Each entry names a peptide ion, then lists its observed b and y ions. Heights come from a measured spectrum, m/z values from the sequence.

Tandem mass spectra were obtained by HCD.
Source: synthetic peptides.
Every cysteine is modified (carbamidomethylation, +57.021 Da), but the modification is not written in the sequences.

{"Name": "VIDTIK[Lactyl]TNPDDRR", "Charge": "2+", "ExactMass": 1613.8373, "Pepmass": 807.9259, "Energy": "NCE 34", "MZ": [175.119, 213.160, 328.187, 331.220, 429.234, 446.247, 537.270, 542.318, 644.336, 658.327, 701.850, 758.392, 1169.605], "abundance": [98, 24, 10, 74, 30, 27, 7, 8, 100, 7, 20, 16, 8], "assignment": ["y1", "b2", "b3", "y2", "b4", "y3", "y8++", "b5", "y10++", "y5", "y11++", "y12++", "b10"]}

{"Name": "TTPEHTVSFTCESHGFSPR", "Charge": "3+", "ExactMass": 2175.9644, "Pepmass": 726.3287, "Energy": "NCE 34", "MZ": [175.119, 203.103, 272.172, 300.155, 350.680, 359.204, 394.196, 458.717, 506.272, 538.733, 563.294, 566.257, 589.256, 631.280, 662.791, 667.305, 700.353, 706.307, 739.317, 755.841, 766.373, 787.385, 806.365, 853.405, 874.894, 916.427, 939.415, 987.942, 1000.473, 1076.458, 1177.505, 1324.574, 1411.606, 1510.674, 1611.722, 1614.685], "abundance": [14, 21, 22, 3, 32, 24, 17, 2, 15, 10, 100, 4, 23, 2, 16, 4, 44, 57, 2, 25, 3, 51, 40, 6, 31, 28, 5, 17, 2, 37, 32, 15, 39, 16, 8, 2], "assignment": ["y1", "b2", "y2", "b3", "y6++", "y3", "y7++", "y8++", "y4", "y9++", "y5", "b5", "y10++", "b11++", "y11++", "b6", "y6", "y12++", "b13++", "y13++", "b7", "y7", "y14++", "b8", "y15++", "y8", "y16++", "y17++", "b9", "y9", "y10", "y11", "y12", "y13", "y14", "b14"]}

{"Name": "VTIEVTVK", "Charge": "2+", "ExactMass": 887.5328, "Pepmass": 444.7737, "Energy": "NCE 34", "MZ": [147.113, 201.123, 314.207, 347.229, 395.239, 443.250, 542.318, 575.340, 643.366, 789.472], "abundance": [27, 12, 18, 74, 23, 40, 4, 4, 10, 100], "assignment": ["y1", "b2", "b3", "y3", "y7++", "b4", "b5", "y5", "b6", "y7"]}

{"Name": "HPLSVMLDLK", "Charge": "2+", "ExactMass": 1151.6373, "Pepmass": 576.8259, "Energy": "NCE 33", "MZ": [147.113, 235.119, 260.197, 333.176, 348.203, 375.224, 447.231, 488.308, 508.296, 534.303, 619.348, 665.344, 718.417, 778.428, 805.449, 893.455, 918.533, 1006.539, 1015.586], "abundance": [63, 78, 100, 2, 6, 16, 9, 12, 20, 9, 17, 15, 9, 5, 53, 32, 40, 6, 60], "assignment": ["y1", "b2", "y2", "b6++", "b3", "y3", "b8++", "y4", "y9++", "b5", "y5", "b6", "y6", "b7", "y7", "b8", "y8", "b9", "y9"]}

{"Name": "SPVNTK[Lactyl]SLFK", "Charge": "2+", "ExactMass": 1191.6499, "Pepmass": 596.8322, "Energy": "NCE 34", "MZ": [147.113, 185.092, 284.160, 294.181, 398.203, 407.265, 494.297, 499.251, 553.316, 694.413, 699.367, 786.399, 795.461, 909.504, 1008.572, 1105.625], "abundance": [32, 66, 17, 27, 13, 11, 27, 3, 25, 21, 4, 3, 30, 100, 52, 5], "assignment": ["y1", "b2", "b3", "y2", "b4", "y3", "y4", "b5", "y9++", "y5", "b6", "b7", "y6", "y7", "y8", "y9"]}

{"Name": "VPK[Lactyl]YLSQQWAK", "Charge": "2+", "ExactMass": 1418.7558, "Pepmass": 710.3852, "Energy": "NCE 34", "MZ": [147.113, 197.128, 218.150, 397.245, 404.229, 560.308, 660.851, 747.378, 860.462, 1023.526, 1223.642], "abundance": [50, 26, 40, 45, 36, 14, 100, 34, 53, 88, 41], "assignment": ["y1", "b2", "y2", "b3", "y3", "b4", "y10++", "y6", "y7", "y8", "y9"]}

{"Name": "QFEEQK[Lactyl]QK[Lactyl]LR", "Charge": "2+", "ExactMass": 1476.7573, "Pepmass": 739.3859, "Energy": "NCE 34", "MZ": [175.119, 276.134, 288.203, 405.177, 488.319, 616.378, 675.357, 816.494, 944.552, 1073.595, 1202.638, 1349.706], "abundance": [71, 14, 40, 12, 52, 78, 24, 77, 66, 61, 100, 21], "assignment": ["y1", "b2", "y2", "b3", "y3", "y4", "y9++", "y5", "y6", "y7", "y8", "y9"]}

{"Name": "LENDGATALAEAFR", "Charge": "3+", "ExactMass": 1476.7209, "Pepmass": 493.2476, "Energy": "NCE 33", "MZ": [175.119, 243.134, 297.156, 322.187, 353.698, 357.177, 393.224, 472.204, 522.267, 529.225, 593.304, 600.262, 701.310, 706.388, 772.347, 777.425, 878.473, 1006.532], "abundance": [19, 12, 2, 9, 1, 3, 33, 4, 53, 3, 100, 4, 4, 35, 7, 13, 5, 1], "assignment": ["y1", "b2", "y5++", "y2", "y6++", "b3", "y3", "b4", "y4", "b5", "y5", "b6", "b7", "y6", "b8", "y7", "y8", "y10"]}

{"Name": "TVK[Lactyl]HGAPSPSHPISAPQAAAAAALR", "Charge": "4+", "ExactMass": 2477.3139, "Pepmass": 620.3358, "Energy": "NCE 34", "MZ": [175.119, 201.123, 255.141, 288.203, 298.164, 333.682, 359.240, 382.208, 401.239, 425.725, 430.277, 470.272, 490.256, 501.314, 513.935, 538.298, 546.286, 572.352, 586.296, 588.972, 595.320, 612.651, 634.823, 636.331, 643.389, 666.357, 691.365, 714.426, 734.881, 770.399, 818.926, 842.484, 850.442, 882.955, 918.474, 953.992, 989.511, 1034.526, 1171.585, 1381.722, 1539.791], "abundance": [27, 4, 2, 13, 2, 1, 18, 2, 6, 4, 53, 4, 3, 80, 4, 6, 2, 92, 12, 6, 5, 6, 3, 3, 56, 20, 15, 38, 15, 100, 6, 4, 2, 50, 13, 3, 2, 4, 20, 2, 3], "assignment": ["y1", "b2", "b7+++", "y2", "b5++", "b6++", "y3", "b7++", "b3", "b8++", "y4", "y10++", "b14+++", "y5", "b15+++", "b4", "b16+++", "y6", "b11++", "b17+++", "b5", "b18+++", "b12++", "b19+++", "y7", "b6", "b13++", "y8", "b14++", "b15++", "b16++", "y9", "b8", "b17++", "b18++", "b19++", "b20++", "b10", "b11", "b13", "b15"]}

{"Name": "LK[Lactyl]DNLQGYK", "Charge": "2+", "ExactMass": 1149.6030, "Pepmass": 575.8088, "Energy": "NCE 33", "MZ": [147.113, 310.176, 314.207, 367.198, 429.234, 495.256, 608.340, 656.361, 837.410, 1037.526], "abundance": [100, 23, 8, 7, 9, 38, 7, 19, 23, 6], "assignment": ["y1", "y2", "b2", "y3", "b3", "y4", "y5", "b5", "y7", "y8"]}

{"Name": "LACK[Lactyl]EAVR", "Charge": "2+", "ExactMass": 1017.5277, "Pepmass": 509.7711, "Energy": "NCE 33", "MZ": [175.119, 185.128, 274.187, 337.695, 345.224, 422.715, 474.267, 674.383], "abundance": [33, 37, 11, 5, 36, 1, 85, 100], "assignment": ["y1", "b2", "y2", "y5++", "y3", "b7++", "y4", "y5"]}

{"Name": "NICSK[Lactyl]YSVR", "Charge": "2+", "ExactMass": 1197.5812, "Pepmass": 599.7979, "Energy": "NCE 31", "MZ": [175.119, 228.134, 274.187, 338.160, 361.219, 362.703, 406.219, 486.234, 524.283, 542.776, 724.399, 811.431, 1084.546], "abundance": [32, 58, 8, 1, 31, 2, 2, 1, 61, 1, 33, 100, 1], "assignment": ["y1", "b2", "y2", "b5++", "y3", "y5++", "y6++", "y7++", "y4", "y8++", "y5", "y6", "y8"]}

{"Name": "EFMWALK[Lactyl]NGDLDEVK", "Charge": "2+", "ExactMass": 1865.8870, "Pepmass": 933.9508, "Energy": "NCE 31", "MZ": [147.113, 246.181, 277.118, 375.224, 388.195, 408.159, 490.251, 594.238, 601.817, 603.335, 665.275, 718.362, 746.842, 775.383, 795.895, 811.364, 869.429, 889.426, 1089.542, 1149.540, 1202.626, 1273.663, 1459.743], "abundance": [100, 29, 94, 21, 2, 30, 15, 19, 9, 14, 16, 34, 8, 24, 16, 11, 21, 53, 28, 7, 31, 56, 15], "assignment": ["y1", "y2", "b2", "y3", "y7++", "b3", "y4", "b4", "y10++", "y5", "b5", "y6", "b12++", "y7", "y13++", "b13++", "y14++", "y8", "y9", "b9", "y10", "y11", "y12"]}

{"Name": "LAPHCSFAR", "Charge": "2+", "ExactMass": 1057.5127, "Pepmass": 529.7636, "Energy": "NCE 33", "MZ": [175.119, 185.128, 389.177, 437.703, 473.222, 480.257, 640.287, 777.346, 874.399, 945.436], "abundance": [8, 5, 78, 100, 9, 12, 52, 20, 31, 3], "assignment": ["y1", "b2", "y6++", "y7++", "y8++", "y4", "y5", "y6", "y7", "y8"]}